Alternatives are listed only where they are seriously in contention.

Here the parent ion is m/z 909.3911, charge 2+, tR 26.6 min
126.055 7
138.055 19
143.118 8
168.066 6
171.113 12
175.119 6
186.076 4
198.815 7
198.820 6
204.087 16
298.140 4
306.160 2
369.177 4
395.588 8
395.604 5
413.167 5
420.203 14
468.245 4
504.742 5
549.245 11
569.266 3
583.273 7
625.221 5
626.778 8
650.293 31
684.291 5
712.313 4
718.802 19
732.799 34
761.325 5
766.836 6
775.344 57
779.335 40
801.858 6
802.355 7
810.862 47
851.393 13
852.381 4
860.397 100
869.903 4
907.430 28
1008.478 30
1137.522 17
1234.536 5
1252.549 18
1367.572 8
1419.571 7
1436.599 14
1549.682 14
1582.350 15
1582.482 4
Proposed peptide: VALS(ph)DDETKETENMR - 90%
Modified residues: phosphorylation on S4 | Molecular formula: C69H117N20O33PS | Precursor mass error: +6.9 ppm | Share of listed intensity explained: 73% | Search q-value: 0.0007 | From protein: DNA polymerase delta subunit 3 (POLD3, Q15054) | Position in protein: 304-318 | Measured neutral mass: 1816.768 Da | Order not fixed by the main ion series: V1-A2, L3-S4
Assignments: [(143.118, "a2"), (171.113, "b2"), (175.119, "y1"), (306.160, "y2"), (420.203, "y3"), (468.245, "b5-H3PO4"), (504.742, "y8++"), (549.245, "y4"), (569.266, "y9++"), (583.273, "b6-H3PO4"), (626.778, "y10++"), (650.293, "y5"), (684.291, "y11++"), (712.313, "b7-H3PO4"), (718.802, "y12-H3PO4++"), (761.325, "y6-H2O"), (775.344, "y13-H3PO4++"), (779.335, "y6"), (810.862, "y14-H3PO4++"), (860.397, "parent-H3PO4++"), (907.430, "y7"), (1008.478, "y8"), (1137.522, "y9"), (1234.536, "y10-H2O"), (1252.549, "y10"), (1367.572, "y11"), (1436.599, "y12-H3PO4"), (1549.682, "y13-H3PO4")]

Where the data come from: The sample was sourced from Homo sapiens. Experimental condition: strain: U2OS; material: cells; genotype: stable HA-RelA expression; treatment: etoposide; dose: 50 µM; time: 120 min; medium: DMEM with 10% FBS; extract: anti-HA RelA immunoprecipitation, TiO2 phosphopeptide enrichment. Protein digestion was performed with trypsin. Instrument used: Q Exactive HF. Fragmentation used: HCD.